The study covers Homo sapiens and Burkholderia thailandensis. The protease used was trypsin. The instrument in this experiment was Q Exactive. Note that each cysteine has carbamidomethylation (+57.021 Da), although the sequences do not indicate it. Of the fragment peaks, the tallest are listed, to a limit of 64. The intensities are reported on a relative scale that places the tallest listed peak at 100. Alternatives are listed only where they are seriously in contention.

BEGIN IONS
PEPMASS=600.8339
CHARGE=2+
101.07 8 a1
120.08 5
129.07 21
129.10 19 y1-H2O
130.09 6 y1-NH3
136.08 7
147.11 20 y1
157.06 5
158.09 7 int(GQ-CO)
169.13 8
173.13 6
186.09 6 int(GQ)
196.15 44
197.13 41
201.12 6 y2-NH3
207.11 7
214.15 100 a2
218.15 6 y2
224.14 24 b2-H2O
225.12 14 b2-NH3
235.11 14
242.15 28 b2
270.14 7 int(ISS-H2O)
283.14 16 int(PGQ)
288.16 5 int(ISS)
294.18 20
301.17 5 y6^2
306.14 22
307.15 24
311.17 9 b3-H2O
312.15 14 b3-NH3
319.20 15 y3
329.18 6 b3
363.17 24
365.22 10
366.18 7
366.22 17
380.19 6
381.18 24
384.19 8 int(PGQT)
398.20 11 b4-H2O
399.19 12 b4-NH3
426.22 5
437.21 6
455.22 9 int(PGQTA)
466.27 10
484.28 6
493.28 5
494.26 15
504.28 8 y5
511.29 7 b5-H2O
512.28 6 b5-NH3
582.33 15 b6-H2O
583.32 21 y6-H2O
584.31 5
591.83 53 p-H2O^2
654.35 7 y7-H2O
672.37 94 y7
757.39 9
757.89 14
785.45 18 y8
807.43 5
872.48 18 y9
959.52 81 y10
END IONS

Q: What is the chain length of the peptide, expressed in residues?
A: Peptide length = 12 residues.

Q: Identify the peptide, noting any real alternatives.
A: QISSIAPGQTAK (prob. 99%)